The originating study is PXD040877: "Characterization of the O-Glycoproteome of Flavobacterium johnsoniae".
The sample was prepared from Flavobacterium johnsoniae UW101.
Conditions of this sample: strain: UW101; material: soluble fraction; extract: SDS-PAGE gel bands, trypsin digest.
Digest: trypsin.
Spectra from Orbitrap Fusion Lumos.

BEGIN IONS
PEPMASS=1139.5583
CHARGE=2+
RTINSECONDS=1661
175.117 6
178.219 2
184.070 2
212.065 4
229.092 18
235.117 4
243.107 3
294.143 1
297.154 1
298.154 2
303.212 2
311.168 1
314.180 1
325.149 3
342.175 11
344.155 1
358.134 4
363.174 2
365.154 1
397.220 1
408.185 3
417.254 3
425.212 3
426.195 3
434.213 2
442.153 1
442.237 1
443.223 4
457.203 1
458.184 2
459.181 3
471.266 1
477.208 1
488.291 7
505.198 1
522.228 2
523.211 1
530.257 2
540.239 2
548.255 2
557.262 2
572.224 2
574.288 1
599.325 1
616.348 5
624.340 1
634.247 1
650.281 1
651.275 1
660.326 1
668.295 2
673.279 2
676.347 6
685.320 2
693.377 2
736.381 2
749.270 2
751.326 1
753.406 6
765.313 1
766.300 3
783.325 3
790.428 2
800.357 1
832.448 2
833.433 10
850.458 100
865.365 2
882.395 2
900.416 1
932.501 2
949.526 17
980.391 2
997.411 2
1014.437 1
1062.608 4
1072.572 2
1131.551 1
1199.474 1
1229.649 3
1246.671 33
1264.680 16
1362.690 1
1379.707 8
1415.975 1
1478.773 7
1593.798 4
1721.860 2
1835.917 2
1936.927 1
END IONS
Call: NNLTNQDVDW[+15.9949]LVPHQANKR
Posterior probability: 90%
PTMs: oxidation on W10
Elemental formula: C97H152N32O32
Monoisotopic mass: 2277.1250 Da
Intensity explained: 76%
Bond coverage: 17 of 18
Source protein: Beta-ketoacyl-[acyl-carrier-protein] synthase III (fabH, A5FM89)
Species: Flavobacterium johnsoniae
Precursor neutral mass: 2277.102 Da
Ion assignments: y7+ at 850.458, b2+ at 229.092, y8+ at 949.526, y10+ at 1264.680, b3+ at 342.175, y7-NH3+ at 833.433, y11+ at 1379.707, y12+ at 1478.773, y4+ at 488.291, y1+ at 175.117, y6+ at 753.406, int(PHQANK) at 676.347, y5+ at 616.348, int(PH) at 235.117, y9+ at 1062.608, b4+ at 443.223, y13+ at 1593.798, b2-NH3+ at 212.065, int(NQD) at 358.134, int(TNQD) at 459.181, b3-NH3+ at 325.149, b4-H2O+ at 425.212, b7-NH3+ at 783.325, int(NQ) at 243.107, b4-NH3+ at 426.195, y3+ at 417.254, int(PHQAN) at 548.255, b5-NH3+ at 540.239, b6-NH3+ at 668.295, b6+ at 685.320, int(PHQ) at 363.174, b8-NH3+ at 882.395, int(PHQA) at 434.213, y2+ at 303.212, b9-NH3+ at 997.411, y6-NH3+ at 736.381, int(VDW[+15.9949]L) at 530.257, y14+ at 1721.860, y8-NH3+ at 932.501, b5+ at 557.262, int(QDVD) at 458.184, int(TNQ) at 344.155, a3+ at 314.180, int(NQDV) at 457.203, y11-NH3+ at 1362.690, y4-NH3+ at 471.266, y5-NH3+ at 599.325, int(QANK) at 442.237, b9+ at 1014.437